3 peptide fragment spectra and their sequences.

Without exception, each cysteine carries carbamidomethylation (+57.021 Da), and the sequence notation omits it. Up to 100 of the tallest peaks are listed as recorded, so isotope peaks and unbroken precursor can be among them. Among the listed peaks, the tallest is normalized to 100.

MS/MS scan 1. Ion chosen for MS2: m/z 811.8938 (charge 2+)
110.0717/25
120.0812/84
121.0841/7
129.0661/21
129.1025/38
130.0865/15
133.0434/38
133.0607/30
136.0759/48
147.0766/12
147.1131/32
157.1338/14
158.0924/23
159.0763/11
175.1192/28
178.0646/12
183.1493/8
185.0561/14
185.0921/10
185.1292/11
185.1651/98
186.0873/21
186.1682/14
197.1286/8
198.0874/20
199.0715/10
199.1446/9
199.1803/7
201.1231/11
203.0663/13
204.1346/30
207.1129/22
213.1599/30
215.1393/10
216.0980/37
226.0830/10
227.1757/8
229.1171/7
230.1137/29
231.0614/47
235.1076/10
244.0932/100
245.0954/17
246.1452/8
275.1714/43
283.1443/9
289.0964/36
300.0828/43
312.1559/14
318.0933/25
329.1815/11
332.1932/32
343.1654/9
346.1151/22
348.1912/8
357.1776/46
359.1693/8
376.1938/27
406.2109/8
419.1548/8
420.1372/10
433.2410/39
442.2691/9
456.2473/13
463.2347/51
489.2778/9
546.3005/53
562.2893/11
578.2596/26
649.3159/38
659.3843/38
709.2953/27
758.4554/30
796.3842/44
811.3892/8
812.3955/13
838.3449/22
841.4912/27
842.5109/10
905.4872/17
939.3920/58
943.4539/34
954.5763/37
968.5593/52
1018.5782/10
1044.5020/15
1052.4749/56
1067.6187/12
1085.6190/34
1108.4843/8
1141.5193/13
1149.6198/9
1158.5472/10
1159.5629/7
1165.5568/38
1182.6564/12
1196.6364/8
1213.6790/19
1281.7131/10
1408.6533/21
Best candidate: NACQMLM(+15.99)VLGINSR
Reliability: 90%
Not ruled out: none
Precursor error: -0.5 ppm | Backbone bonds with an ion: 11 of 13
Annotation: 546.3005 y5+ | 659.3843 y6+ | 133.0434 Imm-C(cam) | 954.5763 y9-CH4SO+ | 1085.6190 y10-CH4SO+ | 758.4554 y7+ | 175.1192 y1+ | 376.1938 y3+ | 841.4912 y8-CH4SO+ | 158.0924 a2+ | 346.1151 b3+ | 186.0873 b2+ | 1213.6790 y11-CH4SO+ | 905.4872 y8+ | 1018.5782 y9+ | 1149.6198 y10+ | 489.2778 y4+ | 359.1693 y3-NH3+

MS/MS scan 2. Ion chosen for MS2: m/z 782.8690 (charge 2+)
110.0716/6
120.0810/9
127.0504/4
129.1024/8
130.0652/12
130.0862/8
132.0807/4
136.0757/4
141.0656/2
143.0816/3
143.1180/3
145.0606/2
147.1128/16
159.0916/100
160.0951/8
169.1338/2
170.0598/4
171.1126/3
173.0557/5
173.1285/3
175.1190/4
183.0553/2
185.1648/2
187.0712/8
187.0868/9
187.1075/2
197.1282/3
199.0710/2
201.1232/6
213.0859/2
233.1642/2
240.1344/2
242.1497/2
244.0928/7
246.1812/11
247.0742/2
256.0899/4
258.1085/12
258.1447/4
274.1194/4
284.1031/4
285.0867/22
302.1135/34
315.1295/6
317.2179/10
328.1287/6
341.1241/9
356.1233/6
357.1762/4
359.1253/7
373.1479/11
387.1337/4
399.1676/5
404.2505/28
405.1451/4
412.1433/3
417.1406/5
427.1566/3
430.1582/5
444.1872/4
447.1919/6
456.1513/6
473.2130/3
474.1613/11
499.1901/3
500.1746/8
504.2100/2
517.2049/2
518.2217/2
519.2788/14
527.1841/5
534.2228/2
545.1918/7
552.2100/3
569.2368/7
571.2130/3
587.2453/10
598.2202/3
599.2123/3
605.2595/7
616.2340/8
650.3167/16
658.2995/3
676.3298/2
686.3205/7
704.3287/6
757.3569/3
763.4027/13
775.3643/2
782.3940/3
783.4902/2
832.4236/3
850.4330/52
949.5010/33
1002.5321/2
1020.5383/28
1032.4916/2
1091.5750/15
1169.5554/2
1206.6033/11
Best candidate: GDWDAAVSLMDSAVK
Reliability: 99%
Not ruled out: none
Precursor error: -0.3 ppm | Backbone bonds with an ion: 13 of 14
Annotation: 159.0916 Imm-W | 850.4330 y8+ | 302.1135 int DW | 949.5010 y9+ | 1020.5383 y10+ | 404.2505 y4+ | 650.3167 y6+ | 147.1128 y1+ | 1091.5750 y11+ | 519.2788 y5+ | 763.4027 y7+ | 258.1085 int DAA | 1206.6033 y12+ | 246.1812 y2+ | 474.1613 b4+ | 373.1479 int WDA | 317.2179 y3+ | 341.1241 b3-H2O+ | 160.0951 Imm-W M+1 | 187.0712 int DA | 129.1024 y1-H2O+ | 616.2340 b6+ | 130.0862 y1-NH3+ | 456.1513 b4-H2O+ | 447.1919 int SLMD | 201.1232 int SL | 527.1841 b5-H2O+ | 417.1406 int DWD | 173.0557 b2+ | 405.1451 int MDSA | 274.1194 int DW-CO | 357.1762 int DAAV | 444.1872 int WDAA | 258.1447 int AVS | 143.0816 int AA | 173.1285 int SL-CO | 171.1126 int AV | 598.2202 b6-H2O+ | 832.4236 y8-H2O+ | 143.1180 int AV-CO | 242.1497 int AAV | 145.0606 a2+ | 247.0742 int MD | 1002.5321 y10-H2O+ | 240.1344 int AVS-H2O | 187.1075 int VS

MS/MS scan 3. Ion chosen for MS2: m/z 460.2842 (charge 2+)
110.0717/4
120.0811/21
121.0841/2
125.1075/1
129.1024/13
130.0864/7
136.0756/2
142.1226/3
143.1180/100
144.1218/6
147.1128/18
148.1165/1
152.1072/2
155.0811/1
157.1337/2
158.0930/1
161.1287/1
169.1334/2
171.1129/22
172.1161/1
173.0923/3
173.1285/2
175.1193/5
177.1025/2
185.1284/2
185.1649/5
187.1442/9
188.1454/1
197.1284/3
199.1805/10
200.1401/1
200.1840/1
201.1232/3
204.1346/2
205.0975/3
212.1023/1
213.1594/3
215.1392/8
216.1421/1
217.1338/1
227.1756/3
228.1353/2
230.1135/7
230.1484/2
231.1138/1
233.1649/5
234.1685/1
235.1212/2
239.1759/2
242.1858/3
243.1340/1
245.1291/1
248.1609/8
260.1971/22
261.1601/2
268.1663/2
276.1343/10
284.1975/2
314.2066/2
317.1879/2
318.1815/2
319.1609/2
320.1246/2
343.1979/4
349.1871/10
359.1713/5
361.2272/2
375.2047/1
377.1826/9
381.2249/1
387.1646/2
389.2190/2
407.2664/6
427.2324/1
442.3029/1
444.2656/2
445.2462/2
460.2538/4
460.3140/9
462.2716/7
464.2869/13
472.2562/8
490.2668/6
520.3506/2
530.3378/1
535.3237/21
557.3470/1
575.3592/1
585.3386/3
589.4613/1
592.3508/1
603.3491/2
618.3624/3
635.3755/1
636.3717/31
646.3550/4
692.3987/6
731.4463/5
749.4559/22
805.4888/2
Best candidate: GILTAGFLK
Reliability: 98%
Not ruled out: none
Precursor error: -0.0 ppm | Backbone bonds with an ion: 7 of 8
Annotation: 143.1180 a2+ | 636.3717 y6+ | 749.4559 y7+ | 171.1129 b2+ | 260.1971 y2+ | 120.0811 Imm-F | 535.3237 y5+ | 147.1128 y1+ | 129.1024 y1-H2O+ | 464.2869 y4+ | 199.1805 int IL-CO | 276.1343 int AGF | 187.1442 int LT-CO | 377.1826 int TAGF | 215.1392 int LT | 230.1135 int TAG | 130.0864 y1-NH3+ | 144.1218 a2+ M+1 | 407.2664 y3+ | 233.1649 int FL-CO | 731.4463 y7-H2O+ | 343.1979 int LTAG | 197.1284 int LT-H2O | 227.1756 int IL | 618.3624 y6-H2O+ | 242.1858 y2-H2O+ | 173.0923 int TA | 205.0975 int GF | 261.1601 int FL | 177.1025 int GF-CO | 268.1663 y5++ | 318.1815 int GFL | 389.2190 int AGFL | 284.1975 b3+ | 121.0841 Imm-F M+1 | 200.1840 int IL-CO M+1 | 172.1161 b2+ M+1 | 148.1165 y1+ M+1 | 188.1454 int LT-CO M+1 | 234.1685 int FL-CO M+1 | 216.1421 int LT M+1 | 155.0811 int TA-H2O | 212.1023 int TAG-H2O

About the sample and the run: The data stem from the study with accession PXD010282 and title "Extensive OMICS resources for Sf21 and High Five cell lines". The study covers Spodoptera frugiperda and Trichoplusia ni. The enzyme used for digestion was trypsin. Multiply charged fragments may be listed at their singly charged m/z, since the data were charge-deconvoluted.